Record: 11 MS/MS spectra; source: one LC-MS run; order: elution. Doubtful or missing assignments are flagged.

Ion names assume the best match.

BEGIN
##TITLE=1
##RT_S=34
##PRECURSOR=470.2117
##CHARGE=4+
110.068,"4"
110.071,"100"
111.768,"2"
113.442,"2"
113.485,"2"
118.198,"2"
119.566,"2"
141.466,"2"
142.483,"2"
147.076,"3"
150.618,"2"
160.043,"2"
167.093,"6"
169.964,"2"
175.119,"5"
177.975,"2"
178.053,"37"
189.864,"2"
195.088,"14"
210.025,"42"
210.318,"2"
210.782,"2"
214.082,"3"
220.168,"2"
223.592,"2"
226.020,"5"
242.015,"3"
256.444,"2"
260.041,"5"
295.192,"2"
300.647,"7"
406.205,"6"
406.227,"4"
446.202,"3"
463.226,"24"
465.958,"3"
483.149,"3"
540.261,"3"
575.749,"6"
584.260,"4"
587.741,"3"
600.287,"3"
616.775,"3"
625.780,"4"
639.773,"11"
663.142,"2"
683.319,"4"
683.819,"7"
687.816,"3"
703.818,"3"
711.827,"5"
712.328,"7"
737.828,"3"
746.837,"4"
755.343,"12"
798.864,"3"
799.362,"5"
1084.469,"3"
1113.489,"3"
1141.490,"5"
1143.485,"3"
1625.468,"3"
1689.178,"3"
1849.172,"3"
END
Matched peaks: y1 at 175.119, y4 at 406.205, y5 at 463.226, y6 at 600.287, y6++ at 300.647, y13++ at 683.319, y14++ at 711.827, y15++ at 755.343, y16++ at 798.864, b2 at 195.088, b12++ at 575.749, b13++ at 639.773, y5-NH3 at 446.202, y15-NH3++ at 746.837, a2 at 167.093, precursor-NH3++++ at 465.958, imm(H) at 110.071, y14++ isotope at 712.328, y16++ isotope at 799.362
Match: HGSSSGSSSRYGQHGSGSR, 99%
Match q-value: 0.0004 | Organism: Homo sapiens

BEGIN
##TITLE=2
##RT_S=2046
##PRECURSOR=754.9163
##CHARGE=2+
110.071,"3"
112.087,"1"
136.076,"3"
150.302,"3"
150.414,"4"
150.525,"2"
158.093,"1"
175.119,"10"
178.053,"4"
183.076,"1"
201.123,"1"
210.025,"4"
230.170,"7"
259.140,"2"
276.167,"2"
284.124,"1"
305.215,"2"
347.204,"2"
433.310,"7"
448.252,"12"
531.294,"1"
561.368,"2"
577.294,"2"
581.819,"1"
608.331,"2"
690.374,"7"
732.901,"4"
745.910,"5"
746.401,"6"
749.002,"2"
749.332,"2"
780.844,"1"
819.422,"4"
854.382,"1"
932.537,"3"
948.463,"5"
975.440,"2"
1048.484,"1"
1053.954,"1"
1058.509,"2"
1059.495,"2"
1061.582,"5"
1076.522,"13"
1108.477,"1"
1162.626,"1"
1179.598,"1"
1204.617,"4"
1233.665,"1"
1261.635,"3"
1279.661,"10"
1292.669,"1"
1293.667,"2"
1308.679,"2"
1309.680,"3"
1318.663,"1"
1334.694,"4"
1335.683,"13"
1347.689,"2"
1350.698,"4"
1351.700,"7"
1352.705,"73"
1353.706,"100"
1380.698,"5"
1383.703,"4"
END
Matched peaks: y1 at 175.119, y2 at 276.167, y3 at 347.204, y4 at 448.252, y5 at 577.294, y6 at 690.374, y7 at 819.422, y8 at 948.463, y9 at 1076.522, b1 at 433.310, b2 at 561.368, b5 at 932.537, b6 at 1061.582, b6++ at 531.294, b7 at 1162.626, b7++ at 581.819, b8 at 1233.665, y1-NH3 at 158.093, y2-NH3 at 259.140, y9-H2O at 1058.509, y9-NH3 at 1059.495, b8-H2O++ at 608.331, precursor-H2O++ at 745.910, precursor-NH3++ at 746.401, imm(R-NH3) at 112.087, cleaved tag at 305.215
Match: [TMTpro]-KQEELETATR, 85%; K[TMTpro]QEELETATR, 10%
Organism: Mus musculus

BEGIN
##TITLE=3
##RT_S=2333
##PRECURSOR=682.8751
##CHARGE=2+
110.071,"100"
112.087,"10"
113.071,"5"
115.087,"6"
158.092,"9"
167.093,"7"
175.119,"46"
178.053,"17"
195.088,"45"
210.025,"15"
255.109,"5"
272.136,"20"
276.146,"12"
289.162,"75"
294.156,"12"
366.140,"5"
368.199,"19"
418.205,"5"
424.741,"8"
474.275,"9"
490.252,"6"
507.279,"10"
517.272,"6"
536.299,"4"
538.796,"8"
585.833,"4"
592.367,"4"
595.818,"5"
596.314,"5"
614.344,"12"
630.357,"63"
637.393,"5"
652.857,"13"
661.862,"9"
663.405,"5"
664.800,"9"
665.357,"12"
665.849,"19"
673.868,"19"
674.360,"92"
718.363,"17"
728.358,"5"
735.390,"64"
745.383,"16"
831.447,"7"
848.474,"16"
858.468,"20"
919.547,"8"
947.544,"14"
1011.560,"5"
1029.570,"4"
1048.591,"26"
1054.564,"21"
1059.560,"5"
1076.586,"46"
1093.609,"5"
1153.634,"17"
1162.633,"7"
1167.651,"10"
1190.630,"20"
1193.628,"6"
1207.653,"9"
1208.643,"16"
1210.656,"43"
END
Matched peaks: y1 at 175.119, y2 at 289.162, y3 at 418.205, y4 at 517.272, y5 at 630.357, y6 at 745.383, y7 at 858.468, y9++ at 536.299, y10++ at 585.833, y11++ at 614.344, b2 at 195.088, b3 at 294.156, b5 at 507.279, b7 at 735.390, b7++ at 368.199, b8 at 848.474, b8++ at 424.741, b9 at 947.544, b9++ at 474.275, b10 at 1076.586, b10++ at 538.796, b11 at 1190.630, b11++ at 595.818, y1-NH3 at 158.092, y2-NH3 at 272.136, y6-NH3 at 728.358, y9-NH3 at 1054.564, y10-NH3 at 1153.634, y11-NH3 at 1210.656, b3-H2O at 276.146, b5-NH3 at 490.252, b7-NH3 at 718.363, b8-NH3 at 831.447, b10-NH3 at 1059.560, a2 at 167.093, a9 at 919.547, a10 at 1048.591, a11 at 1162.633, precursor-H2O++ at 673.868, precursor-NH3++ at 674.360, imm(H) at 110.071, imm(R-NH3) at 112.087
Match: HGVGRIDIVENR, 99%
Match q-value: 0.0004 | Organism: Mus musculus

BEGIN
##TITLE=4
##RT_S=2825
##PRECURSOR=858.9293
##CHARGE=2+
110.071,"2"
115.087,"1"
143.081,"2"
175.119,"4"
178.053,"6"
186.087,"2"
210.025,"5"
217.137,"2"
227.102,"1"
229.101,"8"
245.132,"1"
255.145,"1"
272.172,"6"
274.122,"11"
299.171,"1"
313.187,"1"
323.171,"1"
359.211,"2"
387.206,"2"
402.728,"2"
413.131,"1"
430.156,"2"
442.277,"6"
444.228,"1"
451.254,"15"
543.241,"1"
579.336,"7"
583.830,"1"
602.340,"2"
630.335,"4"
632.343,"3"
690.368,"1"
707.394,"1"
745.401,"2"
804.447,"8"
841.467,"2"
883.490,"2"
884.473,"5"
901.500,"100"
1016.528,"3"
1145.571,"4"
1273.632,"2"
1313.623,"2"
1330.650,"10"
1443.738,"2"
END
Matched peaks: y1 at 175.119, y2 at 272.172, y4 at 442.277, y5 at 579.336, y6 at 707.394, y7 at 804.447, y8 at 901.500, y8++ at 451.254, y9 at 1016.528, y10 at 1145.571, y11 at 1273.632, y12 at 1330.650, y13 at 1443.738, b2 at 143.081, b3 at 274.122, b4 at 387.206, b5 at 444.228, y2-NH3 at 255.145, y6-NH3 at 690.368, y8-NH3 at 884.473, y12-NH3 at 1313.623, a2 at 115.087, a4 at 359.211, int. GQ at 186.087, int. ML-CO at 217.137, int. ML at 245.132, int. LGQ at 299.171, int. PPQ at 323.171, int. GQED at 430.156, int. PPQHGL at 630.335, imm(H) at 110.071
Match: AAMLGQEDPPQHGLPR, 99%
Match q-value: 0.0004 | Organism: Mus musculus

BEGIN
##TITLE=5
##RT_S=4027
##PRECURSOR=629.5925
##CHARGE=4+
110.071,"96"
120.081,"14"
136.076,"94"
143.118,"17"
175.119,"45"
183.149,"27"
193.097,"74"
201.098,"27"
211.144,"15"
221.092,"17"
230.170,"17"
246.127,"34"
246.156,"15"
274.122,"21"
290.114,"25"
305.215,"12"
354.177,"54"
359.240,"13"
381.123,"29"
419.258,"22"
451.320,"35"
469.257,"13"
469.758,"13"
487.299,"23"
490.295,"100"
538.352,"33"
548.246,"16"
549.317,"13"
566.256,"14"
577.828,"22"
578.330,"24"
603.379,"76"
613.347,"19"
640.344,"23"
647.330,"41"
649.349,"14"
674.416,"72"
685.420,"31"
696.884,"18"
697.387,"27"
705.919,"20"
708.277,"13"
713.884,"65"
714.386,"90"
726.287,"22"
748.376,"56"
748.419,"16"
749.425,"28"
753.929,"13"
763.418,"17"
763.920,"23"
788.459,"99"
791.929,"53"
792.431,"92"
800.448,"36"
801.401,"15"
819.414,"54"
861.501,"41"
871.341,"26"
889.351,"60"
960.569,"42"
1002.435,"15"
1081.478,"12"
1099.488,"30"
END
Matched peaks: y1 at 175.119, y2 at 246.156, y3 at 359.240, y4 at 487.299, y5 at 647.330, y6 at 748.376, y7 at 819.414, b4 at 649.349, b5 at 748.419, b6 at 861.501, b7 at 960.569, b8++ at 549.317, b9++ at 577.828, b10++ at 613.347, b13++ at 713.884, b14++ at 763.418, b15++ at 791.929, y7-H2O at 801.401, imm(H) at 110.071, cleaved tag at 305.215, b9++ isotope at 578.330, b13++ isotope at 714.386, b5 isotope at 749.425, b14++ isotope at 763.920, b15++ isotope at 792.431
Match: [TMTpro]-AGESVLVHGASGGVGLATC[Carbamidomethyl]QIAR with an M+1 precursor, 99%
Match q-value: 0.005 | Organism: Mus musculus

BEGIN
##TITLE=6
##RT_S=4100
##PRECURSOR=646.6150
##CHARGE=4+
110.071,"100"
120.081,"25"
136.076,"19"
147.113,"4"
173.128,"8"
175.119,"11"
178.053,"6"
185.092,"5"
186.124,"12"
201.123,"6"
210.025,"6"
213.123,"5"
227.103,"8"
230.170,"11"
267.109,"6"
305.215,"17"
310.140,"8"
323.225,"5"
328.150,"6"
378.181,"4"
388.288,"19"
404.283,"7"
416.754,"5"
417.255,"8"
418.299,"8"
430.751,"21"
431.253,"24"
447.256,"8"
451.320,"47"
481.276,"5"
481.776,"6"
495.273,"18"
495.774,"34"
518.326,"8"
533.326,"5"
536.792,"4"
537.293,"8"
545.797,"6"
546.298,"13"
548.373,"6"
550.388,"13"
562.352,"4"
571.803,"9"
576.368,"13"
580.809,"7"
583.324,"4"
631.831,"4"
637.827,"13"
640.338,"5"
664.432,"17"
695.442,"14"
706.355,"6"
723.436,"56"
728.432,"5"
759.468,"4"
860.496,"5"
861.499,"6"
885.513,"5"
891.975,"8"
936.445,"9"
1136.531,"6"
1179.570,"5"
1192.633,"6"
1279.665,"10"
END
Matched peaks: y1 at 451.320, y2 at 550.388, y3 at 664.432, b8 at 1192.633, b9 at 1279.665, b9++ at 640.338, a2 at 186.124, cleaved tag at 305.215
Match: NVK[TMTpro]EGC[Carbamidomethyl]TVSPETISLNVK[TMTpro], 90%
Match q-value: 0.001

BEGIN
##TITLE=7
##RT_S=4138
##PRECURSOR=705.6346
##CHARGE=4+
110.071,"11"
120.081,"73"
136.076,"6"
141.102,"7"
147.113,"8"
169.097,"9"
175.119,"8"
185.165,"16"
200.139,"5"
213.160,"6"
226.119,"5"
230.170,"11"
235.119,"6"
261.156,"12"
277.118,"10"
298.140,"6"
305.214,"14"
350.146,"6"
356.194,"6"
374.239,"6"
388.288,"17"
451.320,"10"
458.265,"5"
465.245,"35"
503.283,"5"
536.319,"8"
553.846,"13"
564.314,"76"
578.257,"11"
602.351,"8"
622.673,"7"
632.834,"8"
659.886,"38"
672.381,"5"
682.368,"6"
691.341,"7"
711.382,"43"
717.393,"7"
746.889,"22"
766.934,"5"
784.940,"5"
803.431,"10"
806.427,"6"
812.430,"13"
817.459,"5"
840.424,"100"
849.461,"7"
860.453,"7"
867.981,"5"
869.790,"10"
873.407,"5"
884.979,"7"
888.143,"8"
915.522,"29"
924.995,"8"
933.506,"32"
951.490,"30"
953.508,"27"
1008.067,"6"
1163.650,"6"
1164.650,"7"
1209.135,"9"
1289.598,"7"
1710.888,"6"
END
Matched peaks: y1 at 451.320, y7++ at 553.846, y9++ at 659.886, y10++ at 717.393, y11++ at 766.934, y12++ at 817.459, y13++ at 867.981, y20+++ at 869.790, b2 at 213.160, b7 at 873.407, y8-H2O++ at 602.351, y14-H2O++ at 915.522, a2 at 185.165, cleaved tag at 305.214
Match: VLSC[Carbamidomethyl]PRC[Carbamidomethyl]VLTTVDPDTGIIDRK[TMTpro], 90%
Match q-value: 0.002 | Organism: Mus musculus

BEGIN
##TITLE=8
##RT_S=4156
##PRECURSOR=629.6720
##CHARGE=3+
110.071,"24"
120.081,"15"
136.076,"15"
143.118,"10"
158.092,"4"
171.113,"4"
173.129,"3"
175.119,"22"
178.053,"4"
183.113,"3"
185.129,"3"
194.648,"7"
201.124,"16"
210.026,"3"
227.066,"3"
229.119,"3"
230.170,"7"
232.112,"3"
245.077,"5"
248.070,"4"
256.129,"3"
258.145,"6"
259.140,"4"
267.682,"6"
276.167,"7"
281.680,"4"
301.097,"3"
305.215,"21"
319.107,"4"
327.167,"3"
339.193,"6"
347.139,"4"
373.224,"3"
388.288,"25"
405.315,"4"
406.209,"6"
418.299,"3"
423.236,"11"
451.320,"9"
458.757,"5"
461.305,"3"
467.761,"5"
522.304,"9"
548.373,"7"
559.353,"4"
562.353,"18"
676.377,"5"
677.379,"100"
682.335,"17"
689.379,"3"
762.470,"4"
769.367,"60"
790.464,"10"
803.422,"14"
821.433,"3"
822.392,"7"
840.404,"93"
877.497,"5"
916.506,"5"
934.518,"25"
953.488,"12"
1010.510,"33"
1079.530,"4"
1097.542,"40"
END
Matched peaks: y1 at 175.119, y2 at 276.167, y3 at 423.236, y4 at 522.304, y5 at 682.335, y6 at 769.367, y7 at 840.404, y8 at 953.488, y9 at 1010.510, y10 at 1097.542, b2 at 562.353, b2++ at 281.680, b3 at 677.379, b3++ at 339.193, b4 at 790.464, b5 at 877.497, b6 at 934.518, b6++ at 467.761, y1-NH3 at 158.092, y2-NH3 at 259.140, y3-NH3 at 406.209, y7-H2O at 822.392, y10-H2O at 1079.530, b6-H2O at 916.506, b6-H2O++ at 458.757, a1 at 405.315, a4 at 762.470, int. GI-CO at 143.118, int. GI at 171.113, int. IS-CO at 173.129, int. IS-H2O at 183.113, int. IA at 185.129, int. IS at 201.124, int. ED-H2O at 227.066, int. DI at 229.119, int. ED at 245.077, int. SC[Carbamidomethyl] at 248.070, int. ISG at 258.145, int. ASC[Carbamidomethyl]-H2O at 301.097, int. ASC[Carbamidomethyl] at 319.107, int. SC[Carbamidomethyl]V at 347.139, imm(F) at 120.081, cleaved tag at 305.215
Match: K[TMTpro]EDISGIASC[Carbamidomethyl]VFTR, 75%; [TMTpro]-KEDISGIASC[Carbamidomethyl]VFTR, 25%

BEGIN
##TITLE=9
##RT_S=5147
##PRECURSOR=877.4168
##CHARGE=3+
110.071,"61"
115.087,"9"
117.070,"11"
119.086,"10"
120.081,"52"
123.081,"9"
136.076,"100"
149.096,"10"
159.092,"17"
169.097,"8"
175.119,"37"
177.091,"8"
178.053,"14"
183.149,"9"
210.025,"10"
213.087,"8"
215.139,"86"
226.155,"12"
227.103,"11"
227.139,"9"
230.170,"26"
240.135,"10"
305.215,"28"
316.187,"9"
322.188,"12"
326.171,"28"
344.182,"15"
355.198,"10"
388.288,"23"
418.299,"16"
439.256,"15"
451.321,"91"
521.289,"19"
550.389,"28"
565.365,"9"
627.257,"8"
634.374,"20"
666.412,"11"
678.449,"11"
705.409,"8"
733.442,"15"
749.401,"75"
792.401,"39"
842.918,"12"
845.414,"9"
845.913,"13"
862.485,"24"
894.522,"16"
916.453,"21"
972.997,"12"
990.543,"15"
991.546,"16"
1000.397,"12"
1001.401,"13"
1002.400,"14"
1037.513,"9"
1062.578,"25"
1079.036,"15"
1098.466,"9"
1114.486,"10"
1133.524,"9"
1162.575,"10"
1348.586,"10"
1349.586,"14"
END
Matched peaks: y1 at 175.119, y4 at 627.257, y7 at 1000.397, b2 at 521.289, b3 at 634.374, b4 at 749.401, b5 at 862.485, b6 at 990.543, imm(F) at 120.081, imm(Y) at 136.076, cleaved tag at 305.215, b6 isotope at 991.546, y7 isotope at 1001.401, y7 2nd isotope at 1002.400
Match: [TMTpro]-TDLDLQQ[Deamidated]YSFINQMC[Carbamidomethyl]YER with an M+1 precursor, 35%; [TMTpro]-TDLDLQQYSFINQMC[Carbamidomethyl]YER with an M+2 precursor, 30%; [TMTpro]-TDLDLQQYSFIN[Deamidated]QMC[Carbamidomethyl]YER with an M+1 precursor, 5%

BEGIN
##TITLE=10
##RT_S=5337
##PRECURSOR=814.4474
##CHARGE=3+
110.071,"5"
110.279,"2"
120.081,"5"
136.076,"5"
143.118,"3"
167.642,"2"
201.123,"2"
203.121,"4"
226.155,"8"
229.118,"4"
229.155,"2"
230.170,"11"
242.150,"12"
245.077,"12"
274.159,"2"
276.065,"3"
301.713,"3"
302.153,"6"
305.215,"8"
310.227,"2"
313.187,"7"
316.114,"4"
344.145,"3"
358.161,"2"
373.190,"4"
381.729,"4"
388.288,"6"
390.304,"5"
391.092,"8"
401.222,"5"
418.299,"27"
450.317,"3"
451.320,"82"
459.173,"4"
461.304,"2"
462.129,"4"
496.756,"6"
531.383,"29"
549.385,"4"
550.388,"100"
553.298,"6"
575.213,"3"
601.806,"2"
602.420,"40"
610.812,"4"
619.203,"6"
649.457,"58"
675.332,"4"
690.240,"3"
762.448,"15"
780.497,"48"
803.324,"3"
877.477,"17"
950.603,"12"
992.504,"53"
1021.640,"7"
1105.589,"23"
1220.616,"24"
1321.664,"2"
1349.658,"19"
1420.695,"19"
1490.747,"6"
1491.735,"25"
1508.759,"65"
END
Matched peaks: y1 at 451.320, y2 at 550.388, y3 at 649.457, y4 at 780.497, y5 at 950.603, y6 at 1021.640, b1 at 418.299, b2 at 531.383, b3 at 602.420, b4 at 762.448, b5 at 877.477, b6 at 992.504, b7 at 1105.589, b8 at 1220.616, b9 at 1349.658, b10 at 1420.695, b11 at 1491.735, a1 at 390.304, a9 at 1321.664, int. DL-CO at 201.123, int. DL at 229.118, int. AK[Acetyl] at 242.150, int. DE at 245.077, int. K[Acetyl]M-CO at 274.159, int. C[Carbamidomethyl]D at 276.065, int. K[Acetyl]M at 302.153, int. AAK[Acetyl] at 313.187, int. DEA at 316.114, int. DDL at 344.145, int. LDE at 358.161, int. AK[Acetyl]M at 373.190, int. C[Carbamidomethyl]DD at 391.092, int. K[Acetyl]MV at 401.222, int. DDLD at 459.173, int. AC[Carbamidomethyl]DD at 462.129, imm(K(ac)) at 143.118, cleaved tag at 305.215
Match: [TMTpro]-ILAC[Carbamidomethyl]DDLDEAAK[Acetyl]MVVK[TMTpro], 90%
Organism: Mus musculus

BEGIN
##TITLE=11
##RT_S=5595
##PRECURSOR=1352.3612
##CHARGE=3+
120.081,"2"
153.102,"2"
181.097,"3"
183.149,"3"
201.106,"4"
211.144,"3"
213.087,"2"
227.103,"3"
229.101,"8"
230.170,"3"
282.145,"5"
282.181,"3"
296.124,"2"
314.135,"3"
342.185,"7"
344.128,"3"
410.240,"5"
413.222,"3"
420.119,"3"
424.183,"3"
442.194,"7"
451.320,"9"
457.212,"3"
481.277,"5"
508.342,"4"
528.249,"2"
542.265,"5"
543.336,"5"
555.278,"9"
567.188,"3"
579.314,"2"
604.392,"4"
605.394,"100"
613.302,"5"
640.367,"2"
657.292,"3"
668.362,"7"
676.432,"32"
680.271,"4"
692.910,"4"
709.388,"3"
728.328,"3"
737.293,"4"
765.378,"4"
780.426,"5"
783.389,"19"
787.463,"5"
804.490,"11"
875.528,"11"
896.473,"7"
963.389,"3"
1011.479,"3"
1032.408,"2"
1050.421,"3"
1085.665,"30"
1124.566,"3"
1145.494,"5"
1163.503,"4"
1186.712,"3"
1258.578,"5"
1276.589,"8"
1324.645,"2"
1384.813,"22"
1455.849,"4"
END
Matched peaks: y1 at 451.320, y2 at 508.342, y3 at 605.394, y4 at 676.432, y5 at 804.490, y6 at 875.528, y8 at 1085.665, y8++ at 543.336, y9 at 1186.712, y11 at 1384.813, y11++ at 692.910, y12 at 1455.849, b5 at 567.188, b6 at 680.271, b7 at 737.293, b9 at 963.389, b10 at 1050.421, b11 at 1163.503, b12 at 1276.589, y5-NH3 at 787.463, b10-H2O at 1032.408, b11-H2O at 1145.494, b12-H2O at 1258.578, int. LP-CO at 183.149, int. PM-CO at 201.106, int. LP at 211.144, int. PD at 213.087, int. PE at 227.103, int. PM at 229.101, int. PLA at 282.181, int. PES-H2O at 296.124, int. PES at 314.135, int. PML at 342.185, int. DPM at 344.128, int. PLAQ at 410.240, int. PMLA at 413.222, int. C[Carbamidomethyl]SGD at 420.119, int. PDTQ at 442.194, int. LDPM at 457.212, int. PLAQA at 481.277, int. PMLAE at 542.265, int. PDTQL at 555.278, int. PMLAEA at 613.302, int. PDTQLL at 668.362, imm(F) at 120.081
Match: FC[Carbamidomethyl]SGDLGPESILPDTQLLDPMLAEAPTTPLAQAPGK[TMTpro], 90%
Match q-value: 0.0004 | Organism: Mus musculus

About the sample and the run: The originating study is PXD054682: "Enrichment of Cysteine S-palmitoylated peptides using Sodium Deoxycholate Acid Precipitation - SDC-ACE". The study's record names Acyrthosiphon pisum and Mus musculus. Sample conditions: material: tissue membrane protein fraction (pooled TMT mix of six tissues); tmt channels: kidney, heart, brain, liver, brown adipose tissue, white adipose tissue (2 replicates each), tissue mixture; extract: SDC-ACE enriched de-palmitoylated peptides; method: TMTpro labelling, high pH RP fractionation, Orbitrap Exploris 480, HCD; fraction: high pH fraction 05. The proteins underwent trypsin digestion. These are HCD spectra.